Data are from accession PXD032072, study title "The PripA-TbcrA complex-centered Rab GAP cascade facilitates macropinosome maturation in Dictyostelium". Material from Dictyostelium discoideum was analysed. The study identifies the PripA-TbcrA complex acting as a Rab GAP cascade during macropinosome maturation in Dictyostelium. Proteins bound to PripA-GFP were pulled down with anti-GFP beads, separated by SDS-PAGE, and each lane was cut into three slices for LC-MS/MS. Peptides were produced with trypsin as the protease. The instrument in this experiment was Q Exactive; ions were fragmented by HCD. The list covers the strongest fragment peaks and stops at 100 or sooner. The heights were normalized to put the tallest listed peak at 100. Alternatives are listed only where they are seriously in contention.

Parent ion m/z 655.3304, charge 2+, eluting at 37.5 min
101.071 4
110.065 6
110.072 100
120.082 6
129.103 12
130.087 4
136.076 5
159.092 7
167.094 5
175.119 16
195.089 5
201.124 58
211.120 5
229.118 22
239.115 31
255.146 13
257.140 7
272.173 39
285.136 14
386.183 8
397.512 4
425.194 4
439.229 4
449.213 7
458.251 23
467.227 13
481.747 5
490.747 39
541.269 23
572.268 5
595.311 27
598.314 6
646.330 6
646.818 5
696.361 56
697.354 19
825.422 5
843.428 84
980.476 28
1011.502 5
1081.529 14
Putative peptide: DLTHFTHWPR (0.99)
Modified residues: none | Precursor error: +7.5 ppm | Intensity explained: 85% | Cleavages seen: 8 of 9 | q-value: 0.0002 | Protein's organism: Dictyostelium discoideum | Observed mass: 1308.646 Da
Fragment ions: [(110.072, "Imm-H"), (120.082, "Imm-F"), (159.092, "Imm-W"), (175.119, "y1"), (201.124, "a2"), (211.120, "internal-TH-CO"), (229.118, "b2"), (239.115, "internal-TH"), (255.146, "y2-NH3"), (257.140, "internal-HF-CO"), (272.173, "y2"), (285.136, "internal-HF"), (386.183, "internal-THF"), (425.194, "internal-THW"), (439.229, "a4"), (449.213, "b4-H2O"), (458.251, "y3"), (467.227, "b4"), (481.747, "y7-H2O++"), (490.747, "y7++"), (541.269, "y8++"), (595.311, "y4"), (646.818, "p-NH3++"), (696.361, "y5"), (825.422, "y6-H2O"), (843.428, "y6"), (1081.529, "y8")]